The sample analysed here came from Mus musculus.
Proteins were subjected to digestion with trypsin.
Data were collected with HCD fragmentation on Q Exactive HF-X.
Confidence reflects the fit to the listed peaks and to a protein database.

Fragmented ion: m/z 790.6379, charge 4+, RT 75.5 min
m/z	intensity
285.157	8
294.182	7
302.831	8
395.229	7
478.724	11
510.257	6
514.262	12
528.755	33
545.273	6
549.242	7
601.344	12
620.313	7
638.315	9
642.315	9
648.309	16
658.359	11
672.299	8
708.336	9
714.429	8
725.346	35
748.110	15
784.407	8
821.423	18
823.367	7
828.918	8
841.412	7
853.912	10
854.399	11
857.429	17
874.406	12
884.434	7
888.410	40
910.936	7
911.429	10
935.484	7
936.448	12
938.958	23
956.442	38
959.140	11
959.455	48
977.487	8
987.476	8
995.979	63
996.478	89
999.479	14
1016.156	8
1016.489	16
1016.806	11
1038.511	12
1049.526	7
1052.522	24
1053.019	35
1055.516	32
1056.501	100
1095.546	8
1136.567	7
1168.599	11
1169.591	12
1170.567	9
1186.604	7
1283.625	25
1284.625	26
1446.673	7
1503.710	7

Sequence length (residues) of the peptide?
It has 28 residues.

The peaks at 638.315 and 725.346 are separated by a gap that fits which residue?
With a residue mass of 87.032, serine (S) matches the gap of 87.031.

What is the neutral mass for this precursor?
M = (m/z − 1.00728) × 4 = 3158.522 Da.

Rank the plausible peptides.
LGNPSRSEDVLDYGPFKDIPAYSQDTFK - 99%

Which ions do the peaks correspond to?
ion	m/z
b3	285.157
y2	294.182
y3	395.229
b9 2+	478.724
y4	510.257
y9 2+	528.755
y5	638.315
b12 2+	642.315
internal PSRSED	672.299
y6	725.346
y26 4+	748.110
y14 2+	828.918
b8	841.412
y15 2+	857.429
y7	888.410
y16 2+	938.958
b9	956.442
y25 3+	959.140
y8	959.455
b18-NH3 2+	987.476
b18 2+	995.979
y17 2+	996.478
y27 3+	1016.156
y27 3+ M+1	1016.489
b19 2+	1052.522
y18 2+	1053.019
b10	1055.516
y9	1056.501
b21 2+	1136.567
b11	1168.599
y10	1169.591
b12	1283.625
y11	1284.625
b13	1446.673
b14	1503.710